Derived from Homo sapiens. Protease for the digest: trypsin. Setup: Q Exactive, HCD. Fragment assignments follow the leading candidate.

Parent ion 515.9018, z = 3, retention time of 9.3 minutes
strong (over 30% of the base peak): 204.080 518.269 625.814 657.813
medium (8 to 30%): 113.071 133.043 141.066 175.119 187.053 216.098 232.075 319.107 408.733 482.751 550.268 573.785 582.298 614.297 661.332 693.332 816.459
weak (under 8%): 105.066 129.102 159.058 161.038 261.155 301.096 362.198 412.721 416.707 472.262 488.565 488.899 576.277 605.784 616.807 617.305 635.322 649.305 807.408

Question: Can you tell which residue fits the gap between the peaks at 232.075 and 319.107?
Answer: The separation is 87.032, consistent with serine (S) at residue mass 87.032.

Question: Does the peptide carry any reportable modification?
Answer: Yes, the peptide is modified: carbamidomethylation on C1 and oxidation on M7.

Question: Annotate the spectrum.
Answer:
ion	m/z
y1 +R	175.119
y6^2	362.198
y7^2 +T	412.721
y10^2 +AGM(+15.99)	550.268
y11^2 +Q	614.297
y12^2 +S	657.813
y13^2 +A	693.332
b2 +C(+57.02)A	232.075
b3 +S	319.107
y4-NH3	472.262
y5-NH3	635.322
y7-NH3	807.408
y10-CH4SO^2	518.269
y11-CH4SO^2	582.298
y11-NH3^2	605.784
y12-CH4SO^2	625.814
y12-NH3^2	649.305
y13-CH4SO^2	661.332
b3-H2O	301.096
a1	133.043
a2	204.080
internal SQ	216.098

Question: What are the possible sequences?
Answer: C(+57.02)ASQAGM(+15.99)TAYGTRR
Reliability: highly likely, 90%

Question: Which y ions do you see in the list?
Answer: y1, y6, y7, y10, y11, y12 and y13.